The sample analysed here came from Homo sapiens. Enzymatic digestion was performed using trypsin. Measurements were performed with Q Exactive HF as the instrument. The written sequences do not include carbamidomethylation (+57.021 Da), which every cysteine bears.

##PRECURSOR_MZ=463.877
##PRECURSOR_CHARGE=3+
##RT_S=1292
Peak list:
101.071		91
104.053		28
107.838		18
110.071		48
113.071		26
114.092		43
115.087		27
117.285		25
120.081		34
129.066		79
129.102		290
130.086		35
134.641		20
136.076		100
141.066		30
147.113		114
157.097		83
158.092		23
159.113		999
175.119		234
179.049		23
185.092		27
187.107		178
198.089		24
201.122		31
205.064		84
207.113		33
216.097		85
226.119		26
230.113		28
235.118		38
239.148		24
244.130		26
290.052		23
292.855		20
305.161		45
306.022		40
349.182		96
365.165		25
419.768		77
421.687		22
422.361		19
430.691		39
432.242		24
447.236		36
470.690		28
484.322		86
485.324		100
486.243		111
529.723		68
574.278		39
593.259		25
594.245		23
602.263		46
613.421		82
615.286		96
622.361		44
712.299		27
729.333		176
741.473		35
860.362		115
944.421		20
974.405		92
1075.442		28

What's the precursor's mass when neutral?
(m/z − 1.00728) × 3 = 1388.609 Da.

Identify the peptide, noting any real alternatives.
SVGATNMNEHSSR
Match probability: 99%

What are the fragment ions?
internal GA-CO 101.071
immonium M 104.053
immonium H 110.071
internal GA 129.066
internal VG-CO 129.102
internal VG 157.097
y1-NH3 158.092
a2 159.113
y1 175.119
b2 187.107
internal TN-H2O 198.089
internal TN 216.097
b3-H2O 226.119
internal GAT 230.113
b3 244.130
y3 349.182
y6++ 365.165
y7-H2O++ 421.687
y7++ 430.691
y4 486.243
y9-NH3++ 529.723
y11-H2O++ 593.259
y11++ 602.263
y5 615.286
y6-NH3 712.299
y6 729.333
y7 860.362
y8 974.405
y9 1075.442

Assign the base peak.
The peak at m/z 159.113 belongs to a2, i.e. the first 2 residues (SV), charge 1+, minus CO.

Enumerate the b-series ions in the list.
b2 and b3.

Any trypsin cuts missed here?
Zero missed sites.